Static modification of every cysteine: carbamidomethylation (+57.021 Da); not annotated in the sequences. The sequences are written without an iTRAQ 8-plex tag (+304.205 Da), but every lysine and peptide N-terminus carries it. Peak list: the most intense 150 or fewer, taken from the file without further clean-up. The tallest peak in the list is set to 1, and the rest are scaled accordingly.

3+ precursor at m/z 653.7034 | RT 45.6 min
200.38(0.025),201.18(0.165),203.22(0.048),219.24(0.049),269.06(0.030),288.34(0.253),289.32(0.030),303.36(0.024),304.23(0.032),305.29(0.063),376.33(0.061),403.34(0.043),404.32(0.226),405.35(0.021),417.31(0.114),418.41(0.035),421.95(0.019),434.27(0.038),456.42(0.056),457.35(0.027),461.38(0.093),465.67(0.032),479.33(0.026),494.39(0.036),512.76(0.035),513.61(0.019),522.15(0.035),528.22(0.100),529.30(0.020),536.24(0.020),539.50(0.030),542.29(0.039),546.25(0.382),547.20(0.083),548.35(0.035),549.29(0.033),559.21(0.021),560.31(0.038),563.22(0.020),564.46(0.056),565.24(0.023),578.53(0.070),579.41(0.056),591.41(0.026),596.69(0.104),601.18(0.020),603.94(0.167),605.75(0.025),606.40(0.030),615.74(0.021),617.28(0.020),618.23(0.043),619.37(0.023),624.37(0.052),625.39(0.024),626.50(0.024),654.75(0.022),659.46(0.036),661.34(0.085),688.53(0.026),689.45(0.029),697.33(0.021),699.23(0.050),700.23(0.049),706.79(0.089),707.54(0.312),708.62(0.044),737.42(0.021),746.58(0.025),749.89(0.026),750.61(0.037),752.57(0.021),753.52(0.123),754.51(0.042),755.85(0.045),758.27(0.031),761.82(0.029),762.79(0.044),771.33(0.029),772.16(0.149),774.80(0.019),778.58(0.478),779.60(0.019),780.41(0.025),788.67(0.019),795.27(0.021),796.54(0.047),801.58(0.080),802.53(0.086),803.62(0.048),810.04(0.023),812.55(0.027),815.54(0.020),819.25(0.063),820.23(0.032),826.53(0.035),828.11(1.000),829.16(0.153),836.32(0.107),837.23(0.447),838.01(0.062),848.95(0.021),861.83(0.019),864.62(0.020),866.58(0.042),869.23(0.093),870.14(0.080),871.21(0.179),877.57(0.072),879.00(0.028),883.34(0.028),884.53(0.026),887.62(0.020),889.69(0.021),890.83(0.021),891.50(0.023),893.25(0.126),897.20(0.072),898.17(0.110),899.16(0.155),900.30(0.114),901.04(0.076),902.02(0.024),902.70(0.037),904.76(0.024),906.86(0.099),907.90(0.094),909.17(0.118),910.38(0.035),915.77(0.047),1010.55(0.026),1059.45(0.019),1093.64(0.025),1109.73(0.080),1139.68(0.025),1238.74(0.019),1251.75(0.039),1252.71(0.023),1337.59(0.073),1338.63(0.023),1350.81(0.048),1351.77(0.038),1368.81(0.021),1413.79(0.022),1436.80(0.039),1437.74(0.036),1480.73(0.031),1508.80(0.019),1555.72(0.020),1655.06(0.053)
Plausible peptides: {"VGYELKDEIER": 0.99}
Modified residues: only the fixed ones
Elemental formula: C73[13C]14H143N21[15N]2O27
Mass error: -2.6 ppm
Bond coverage: 10 of 10
Precursor neutral mass: 1958.088 Da
Residues the ladder does not order: none
What each peak is: 304.23: y2, 417.31: y3, 546.25: y4, 661.34: y5, 1093.64: y6, 603.94: y7(2+), 1555.72: y10, 778.58: y10(2+), 404.32: b1, 461.38: b2, 624.37: b3, 753.52: b4, 866.58: b5, 1413.79: b7, 707.54: b7(2+), 772.16: b8(2+), 828.11: b9(2+), 893.25: b10(2+), 528.22: y4-H2O, 606.40: b3-H2O, 376.33: a1, 405.35: b1 iso1, 418.41: y3 iso1, 547.20: y4 iso1, 625.39: b3 iso1, 754.51: b4 iso1

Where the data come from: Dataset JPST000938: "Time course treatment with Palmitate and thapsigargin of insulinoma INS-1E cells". Taxonomy: Rattus rattus. Sample conditions: material: INS-1E insulinoma cells; strain: INS-1E. The enzyme used for digestion was trypsin. Spectra were acquired by CID fragmentation; the instrument was LTQ Orbitrap Velos. MS2 resolution: low (0.5 m/z tolerance).